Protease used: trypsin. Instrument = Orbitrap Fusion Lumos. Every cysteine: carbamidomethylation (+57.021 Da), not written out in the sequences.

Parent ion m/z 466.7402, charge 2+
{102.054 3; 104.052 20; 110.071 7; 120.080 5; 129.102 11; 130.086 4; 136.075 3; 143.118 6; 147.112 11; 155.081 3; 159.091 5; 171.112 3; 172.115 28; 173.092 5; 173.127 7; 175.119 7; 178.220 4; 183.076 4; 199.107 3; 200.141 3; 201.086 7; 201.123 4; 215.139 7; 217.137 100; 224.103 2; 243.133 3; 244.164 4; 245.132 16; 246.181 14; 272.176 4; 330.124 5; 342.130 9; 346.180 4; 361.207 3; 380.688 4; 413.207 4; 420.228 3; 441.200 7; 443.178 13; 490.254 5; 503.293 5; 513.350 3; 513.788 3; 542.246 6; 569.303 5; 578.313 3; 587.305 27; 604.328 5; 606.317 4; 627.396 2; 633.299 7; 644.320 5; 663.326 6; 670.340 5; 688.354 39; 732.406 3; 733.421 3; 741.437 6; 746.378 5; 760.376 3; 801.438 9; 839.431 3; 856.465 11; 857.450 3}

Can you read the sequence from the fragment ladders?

Precursor m/z 466.7402, charge 2+, neutral mass 931.466 Da.

Take water plus a proton (19.018) as the start and read the y series from the C-terminus:
y1 147.112: +128.094 = K
y2 246.181: +99.069 = V
y3 361.207: +115.026 = D
y4 490.254: +129.047 = E
y5 587.305: +97.051 = P
y6 688.354: +101.049 = T
y7 801.438: +113.084 = L/I
From the last y ion to the whole peptide (MH+): 131.04 = M

b ladder from the N-terminus, baseline proton = 1.007:
b2 245.132: +244.125 = maybe F + P, or L/I + M; order not shown
b3 346.180: +101.048 = T

The matching sequence is MITPEDVK, which has a calculated mass of 931.468 Da. The steps do not tell L from I, so the letters chosen there are not shown by the ladders.

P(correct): 99%
Fragment assignments: 102.05 = immonium E; 104.05 = immonium M; 129.10 = y1-H2O; 130.09 = y1-NH3; 147.11 = y1; 171.11 = int(TP-CO); 199.11 = int(TP); 215.14 = int(IT); 217.14 = a2; 245.13 = b2; 246.18 = y2; 342.13 = int(PED); 346.18 = b3; 361.21 = y3; 441.20 = int(PEDV); 443.18 = int(TPED); 490.25 = y4; 569.30 = y5-H2O; 587.31 = y5; 670.34 = y6-H2O; 688.35 = y6; 801.44 = y7
Likely also present: MIEAVDNNLRPK, charge 3, m/z 467.25; its peaks: 244.16 = y2; 513.35 = y4; 627.40 = y5; 741.44 = y6; 856.47 = y7